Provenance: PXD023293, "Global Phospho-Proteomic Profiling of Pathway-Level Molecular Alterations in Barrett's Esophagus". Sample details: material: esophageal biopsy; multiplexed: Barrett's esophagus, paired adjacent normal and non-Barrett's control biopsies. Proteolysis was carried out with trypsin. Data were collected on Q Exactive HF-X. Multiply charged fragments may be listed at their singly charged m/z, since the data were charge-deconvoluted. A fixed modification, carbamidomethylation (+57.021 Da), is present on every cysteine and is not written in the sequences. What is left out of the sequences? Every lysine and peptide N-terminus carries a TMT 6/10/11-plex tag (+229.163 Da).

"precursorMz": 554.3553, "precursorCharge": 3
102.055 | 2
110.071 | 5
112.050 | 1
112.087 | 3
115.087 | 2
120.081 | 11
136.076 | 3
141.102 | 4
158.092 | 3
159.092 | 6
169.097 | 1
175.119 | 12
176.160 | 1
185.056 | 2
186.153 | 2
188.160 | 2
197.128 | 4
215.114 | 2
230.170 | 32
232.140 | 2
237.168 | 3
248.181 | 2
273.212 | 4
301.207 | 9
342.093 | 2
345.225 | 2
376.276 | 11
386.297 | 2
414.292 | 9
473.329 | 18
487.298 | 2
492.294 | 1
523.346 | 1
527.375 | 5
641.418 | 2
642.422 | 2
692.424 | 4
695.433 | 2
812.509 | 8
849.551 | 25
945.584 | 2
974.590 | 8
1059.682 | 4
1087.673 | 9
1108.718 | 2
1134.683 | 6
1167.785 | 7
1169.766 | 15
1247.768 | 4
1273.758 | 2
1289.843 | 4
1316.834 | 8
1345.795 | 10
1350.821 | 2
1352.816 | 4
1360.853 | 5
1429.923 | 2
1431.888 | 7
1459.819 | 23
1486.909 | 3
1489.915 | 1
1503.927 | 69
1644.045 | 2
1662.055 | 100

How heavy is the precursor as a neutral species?
Computed: 1660.044 Da. Method: (m/z − 1.00728) × 3.

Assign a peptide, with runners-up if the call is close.
ALLGLDKFLGR
Confidence in the match: near certain, 99%

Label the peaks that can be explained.
immonium R-NH3 at 112.087; immonium F at 120.081; y1-NH3 at 158.092; y1 at 175.119; y2-NH3 at 215.114; intact tag at 230.170; y2 at 232.140; a1 at 273.212; b1 at 301.207; y3 at 345.225; a2 at 386.297; b2 at 414.292; y4 at 492.294; b3 at 527.375; b6 at 812.509; y5 at 849.551; y8 at 1134.683; b7 at 1169.766; y9 at 1247.768; b8 at 1316.834; y10 at 1360.853; b9 at 1429.923

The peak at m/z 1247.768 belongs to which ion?
m/z 1247.768 represents y9, namely the last 9 residues (LGLDKFLGR), charge 1+.